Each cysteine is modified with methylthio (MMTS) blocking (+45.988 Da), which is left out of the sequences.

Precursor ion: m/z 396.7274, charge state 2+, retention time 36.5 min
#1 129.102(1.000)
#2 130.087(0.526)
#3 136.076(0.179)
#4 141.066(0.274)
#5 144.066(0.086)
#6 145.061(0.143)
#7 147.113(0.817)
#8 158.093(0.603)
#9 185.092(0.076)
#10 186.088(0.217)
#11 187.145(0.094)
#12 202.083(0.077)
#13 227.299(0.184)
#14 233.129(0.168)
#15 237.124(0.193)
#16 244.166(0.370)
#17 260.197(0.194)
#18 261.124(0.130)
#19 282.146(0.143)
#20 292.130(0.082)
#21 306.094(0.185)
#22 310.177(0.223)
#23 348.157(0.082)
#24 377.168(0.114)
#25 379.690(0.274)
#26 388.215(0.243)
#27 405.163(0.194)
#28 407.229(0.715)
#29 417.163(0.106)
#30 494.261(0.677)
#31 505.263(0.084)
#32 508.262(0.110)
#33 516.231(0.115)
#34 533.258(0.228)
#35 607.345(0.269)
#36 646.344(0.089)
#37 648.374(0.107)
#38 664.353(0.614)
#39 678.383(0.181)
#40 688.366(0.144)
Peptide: KGVCVLK
Confidence: 90%
Precursor mass error: +0.6 ppm | Share of listed intensity explained: 44% | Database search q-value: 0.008 | Measured neutral mass: 791.440 Da
Assigned peaks: y1 at 147.11 | y2 at 260.20 | y4 at 508.26 | y6 at 664.35 | b5 at 533.26 | b6 at 646.34 | y1-H2O at 129.10 | y1-NH3 at 130.09 | b4-NH3 at 417.16 | b5-NH3 at 516.23 | a5 at 505.26 | parent-NH3(2+) at 388.22 | int GVC at 306.09 | int GVCV at 405.16

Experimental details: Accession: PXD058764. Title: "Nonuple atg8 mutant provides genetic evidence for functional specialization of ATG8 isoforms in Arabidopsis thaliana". Organism(s): Arabidopsis thaliana. Experimental condition: strain: Col-0; material: seedlings, 7-day-old; extract: streptavidin pull-down of biotinylated proteins, on-bead trypsin digest. Digestion enzyme: trypsin. MS instrument: Orbitrap Exploris 480 | fragmentation: HCD.